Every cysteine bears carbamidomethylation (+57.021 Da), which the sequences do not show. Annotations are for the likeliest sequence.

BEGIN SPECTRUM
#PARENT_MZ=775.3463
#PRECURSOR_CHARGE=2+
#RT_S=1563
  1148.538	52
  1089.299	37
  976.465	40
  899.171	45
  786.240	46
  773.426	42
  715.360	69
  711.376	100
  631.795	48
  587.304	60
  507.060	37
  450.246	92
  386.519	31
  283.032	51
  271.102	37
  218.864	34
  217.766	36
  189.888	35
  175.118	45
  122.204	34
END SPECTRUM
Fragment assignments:
ion	m/z
y1+	175.118
y3+	450.246
y4+	587.304
y5+	715.360
y8+	976.465
b4-H2O+	271.102
First choice: GGSSGGGGGGGFQHFQR, 90%
PTMs: none
Monoisotopic mass: 1548.6818 Da
Bonds covered: 5 of 16
Protein match: Purine rich element binding protein B (PURB, A0A671TQU0)
Protein positions: 16-32
Observed mass: 1548.678 Da

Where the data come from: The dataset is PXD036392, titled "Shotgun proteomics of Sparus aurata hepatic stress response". Source organism: Sparus aurata. The sample was digested using trypsin. The instrument was Q Exactive.